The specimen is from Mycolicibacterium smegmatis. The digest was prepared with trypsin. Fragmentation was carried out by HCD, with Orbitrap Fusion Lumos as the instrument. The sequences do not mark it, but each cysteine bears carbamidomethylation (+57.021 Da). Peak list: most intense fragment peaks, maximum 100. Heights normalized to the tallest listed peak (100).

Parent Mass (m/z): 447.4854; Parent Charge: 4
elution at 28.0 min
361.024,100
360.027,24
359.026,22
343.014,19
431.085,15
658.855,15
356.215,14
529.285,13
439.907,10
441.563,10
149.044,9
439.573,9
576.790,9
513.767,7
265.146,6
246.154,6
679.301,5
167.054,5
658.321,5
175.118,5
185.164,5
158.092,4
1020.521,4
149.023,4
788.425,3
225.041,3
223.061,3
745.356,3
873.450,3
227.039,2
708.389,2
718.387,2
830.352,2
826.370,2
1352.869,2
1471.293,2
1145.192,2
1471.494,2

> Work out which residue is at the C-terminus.
The residue is arginine (R).

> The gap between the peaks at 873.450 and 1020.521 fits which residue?
The match is phenylalanine (F): gap 147.071, residue mass 147.068.

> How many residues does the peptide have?
A total of 16 residues.

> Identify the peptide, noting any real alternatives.
NAADVPAKFKSEPWAR - 0.99

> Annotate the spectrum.
658.855 = y11^2+ | 529.285 = y4 | 439.907 = y11^3+ isotope | 439.573 = y11^3+ | 265.146 = y4^2+ | 246.154 = y2 | 658.321 = y5 | 175.118 = y1 | 158.092 = a2 | 1020.521 = y8 | 745.356 = y6 | 873.450 = y7 | 708.389 = y12^2+